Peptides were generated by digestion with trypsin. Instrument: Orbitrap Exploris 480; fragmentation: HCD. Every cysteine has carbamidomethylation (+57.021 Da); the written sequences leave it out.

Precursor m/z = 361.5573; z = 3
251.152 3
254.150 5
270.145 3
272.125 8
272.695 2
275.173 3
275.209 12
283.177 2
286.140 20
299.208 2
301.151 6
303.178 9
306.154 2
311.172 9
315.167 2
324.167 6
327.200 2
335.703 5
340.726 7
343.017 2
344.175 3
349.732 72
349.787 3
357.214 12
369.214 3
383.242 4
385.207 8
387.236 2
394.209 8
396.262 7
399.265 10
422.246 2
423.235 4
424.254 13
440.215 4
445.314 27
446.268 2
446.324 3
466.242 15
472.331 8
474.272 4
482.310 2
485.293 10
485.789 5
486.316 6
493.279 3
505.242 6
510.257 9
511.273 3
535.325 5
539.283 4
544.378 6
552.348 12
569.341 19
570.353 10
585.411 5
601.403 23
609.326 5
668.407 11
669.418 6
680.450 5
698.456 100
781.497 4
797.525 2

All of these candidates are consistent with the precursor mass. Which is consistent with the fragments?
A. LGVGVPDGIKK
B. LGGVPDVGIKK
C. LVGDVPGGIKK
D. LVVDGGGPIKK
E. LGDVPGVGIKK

E

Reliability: 99%
Peak assignments: {"y2": 275.209, "y4": 445.314, "y5": 544.378, "y5^2": 272.695, "y6": 601.403, "y7": 698.456, "y7^2": 349.732, "y8": 797.525, "y8^2": 399.265, "y10^2": 485.293, "b3": 286.140, "b4": 385.207, "b6": 539.283, "a4": 357.214, "int VPG": 254.150, "int GDV": 272.125, "int GIK": 299.208, "int PGVG": 311.172, "int PGVGI": 424.254, "int PGVGIK": 552.348}